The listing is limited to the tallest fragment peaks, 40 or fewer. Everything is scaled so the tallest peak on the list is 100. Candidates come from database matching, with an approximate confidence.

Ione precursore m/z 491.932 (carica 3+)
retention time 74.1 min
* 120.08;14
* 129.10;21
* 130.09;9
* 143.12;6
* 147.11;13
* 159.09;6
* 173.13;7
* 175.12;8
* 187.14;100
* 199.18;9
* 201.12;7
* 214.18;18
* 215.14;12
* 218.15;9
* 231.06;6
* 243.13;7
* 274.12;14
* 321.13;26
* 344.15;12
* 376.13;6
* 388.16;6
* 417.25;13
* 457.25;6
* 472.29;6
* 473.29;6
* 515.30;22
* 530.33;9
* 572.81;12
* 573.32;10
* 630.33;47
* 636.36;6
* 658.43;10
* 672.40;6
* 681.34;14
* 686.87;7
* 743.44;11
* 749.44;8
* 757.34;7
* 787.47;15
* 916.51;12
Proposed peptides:
1. TIDDLEEKLAQAK (0.99)
Mods: none | Elemental formula: C63H108N16O24 | Calculated monoisotopic mass: 1472.7722 Da | Intensity explained: 63% | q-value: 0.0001 | Neutral mass: 1472.774 Da | Order not shown by the fragments: A10-Q11
Peak labels: 129.10 (y1-H2O) | 130.09 (y1-NH3) | 147.11 (y1) | 187.14 (a2) | 201.12 (y2-NH3) | 215.14 (b2) | 218.15 (y2) | 231.06 (int. DD) | 243.13 (int. LE) | 344.15 (int. IDD) | 417.25 (y4) | 515.30 (y9(2+)) | 530.33 (y5) | 572.81 (y10(2+)) | 630.33 (y11(2+)) | 658.43 (y6) | 686.87 (y12(2+)) | 787.47 (y7) | 916.51 (y8)

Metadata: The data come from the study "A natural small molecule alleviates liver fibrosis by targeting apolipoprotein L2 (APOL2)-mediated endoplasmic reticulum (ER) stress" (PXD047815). Sample from Homo sapiens. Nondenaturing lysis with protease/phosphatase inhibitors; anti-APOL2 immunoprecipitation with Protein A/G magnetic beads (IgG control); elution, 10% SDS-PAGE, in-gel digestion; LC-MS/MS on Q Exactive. Sample details: strain: LX-2; material: cell lysate; treatment: TGF-β1. The protease here was trypsin. Fragmentation by HCD; spectra measured on Q Exactive.